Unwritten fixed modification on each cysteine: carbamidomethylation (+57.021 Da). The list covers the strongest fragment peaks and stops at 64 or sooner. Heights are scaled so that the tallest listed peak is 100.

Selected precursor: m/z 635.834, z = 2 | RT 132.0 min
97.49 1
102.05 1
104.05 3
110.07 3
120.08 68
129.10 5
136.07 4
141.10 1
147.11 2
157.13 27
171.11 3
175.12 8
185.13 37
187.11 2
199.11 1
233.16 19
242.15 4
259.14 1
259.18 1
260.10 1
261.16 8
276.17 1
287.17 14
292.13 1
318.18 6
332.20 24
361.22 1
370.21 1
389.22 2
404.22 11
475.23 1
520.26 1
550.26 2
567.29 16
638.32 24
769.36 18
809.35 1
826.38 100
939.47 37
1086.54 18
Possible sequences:
#1 ALFLGMAYGATR - high, 99%
Molecular formula: C58H91N15O15S; Bond coverage: 9 of 11; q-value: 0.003; Precursor neutral mass: 1269.653 Da; Stretches of unproven order: A1-L2, G9-A10
Fragment annotation: y8 826.38, F immonium 120.08, b2 185.13, y9 939.47, a2 157.13, b3 332.20, y6 638.32, int(LF-CO) 233.16, y10 1086.54, y7 769.36, y5 567.29, y4 404.22, y1 175.12, int(LF) 261.16, int(FLG) 318.18, Y immonium 136.07, int(LG) 171.11, M immonium 104.05, y5-NH3 550.26, y2-NH3 259.14, y8-NH3 809.35, int(GMA) 260.10, y2 276.17, int(AYG) 292.13

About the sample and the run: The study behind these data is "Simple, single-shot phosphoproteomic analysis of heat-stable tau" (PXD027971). Species in the dataset: Macaca mulatta and Rattus norvegicus. The study develops an antibody-free, single-shot LC-MS/MS method to profile phosphorylation across the whole heat-stable tau protein, first in young versus aged rat frontal cortex and then in rhesus macaque prefrontal cortex. Macaques of different ages, young (<18 years) and aged (>18 years), including an aged animal with known low tau phosphorylation, were analysed. Each sample was run as total lysate and after TiO2 phosphopeptide enrichment, using either DTT or TCEP reduction. Sample details: material: dorsolateral prefrontal cortex; time: 28.6 years of age; age group: aged; extract: heat-stable fraction, total lysate (unenriched). The proteins were cleaved with trypsin. Tandem mass spectra were obtained on Q Exactive.